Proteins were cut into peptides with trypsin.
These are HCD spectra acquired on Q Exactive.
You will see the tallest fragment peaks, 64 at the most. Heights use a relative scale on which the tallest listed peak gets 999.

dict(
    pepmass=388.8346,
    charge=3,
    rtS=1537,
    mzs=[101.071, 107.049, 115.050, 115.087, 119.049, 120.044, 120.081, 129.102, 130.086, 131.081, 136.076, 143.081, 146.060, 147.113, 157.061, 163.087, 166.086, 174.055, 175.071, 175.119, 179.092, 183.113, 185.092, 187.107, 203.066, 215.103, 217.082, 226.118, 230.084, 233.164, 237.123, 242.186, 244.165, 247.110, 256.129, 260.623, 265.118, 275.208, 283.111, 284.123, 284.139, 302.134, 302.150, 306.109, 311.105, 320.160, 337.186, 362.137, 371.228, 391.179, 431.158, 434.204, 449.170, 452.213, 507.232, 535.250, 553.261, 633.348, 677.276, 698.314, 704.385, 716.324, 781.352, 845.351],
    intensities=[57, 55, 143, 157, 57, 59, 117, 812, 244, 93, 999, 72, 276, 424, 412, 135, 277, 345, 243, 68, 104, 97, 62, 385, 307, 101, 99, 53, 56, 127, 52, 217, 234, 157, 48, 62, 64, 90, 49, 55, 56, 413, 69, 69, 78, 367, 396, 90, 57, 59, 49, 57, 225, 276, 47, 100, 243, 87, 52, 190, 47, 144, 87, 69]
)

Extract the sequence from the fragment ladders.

Precursor m/z 388.8346, charge 3+, neutral mass 1163.482 Da.

From a start of water plus a proton (19.018), the y ions read from the C-terminal end:
y1 147.113: +128.095 = K
y2 337.186: +190.073 = W(+3.99)
y3 452.213: +115.027 = D
y4 553.261: +101.048 = T
y5 716.324: +163.063 = Y
Subtract the last y ion from the whole peptide (MH+): 448.17 = residues not identified by this step

b series | from N-terminus | start H+ (1.007):
b2 203.066: +202.059 = a gap that could be A + M, or D + S
b3 302.134: +99.068 = V
b4 449.170: +147.036 = M(+15.99)

These singly charged ions give only part of the sequence: (202.059 Da)VM(+15.99)YTDW(+3.99)K.

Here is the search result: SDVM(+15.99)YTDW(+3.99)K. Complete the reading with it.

202.059 Da is SD, whose residues add up to 202.059.
The whole peptide comes to 1163.480 Da, against 1163.482 measured.

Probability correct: 90%
Fragment matches: 147.11 y1+ +K, 337.19 y2+ +W(+3.99), 452.21 y3+ +D, 553.26 y4+ +T, 716.32 y5+ +Y, 203.07 b2+ +SD, 302.13 b3+ +V, 449.17 b4+ +M(+15.99), 129.10 y1-H2O+, 130.09 y1-NH3+, 320.16 y2-NH3+, 434.20 y3-H2O+, 535.25 y4-H2O+, 698.31 y5-H2O+, 845.35 y6-H2O+, 284.12 b3-H2O+, 431.16 b4-H2O+, 175.07 a2+, 187.11 DV-CO internal, 215.10 DV internal, 217.08 TD internal, 237.12 YT-CO internal, 247.11 VM(+15.99) internal, 265.12 YT internal, 283.11 M(+15.99)Y-CO internal, 306.11 DW(+3.99) internal, 311.11 M(+15.99)Y internal, 362.14 DVM(+15.99) internal, 136.08 imm Y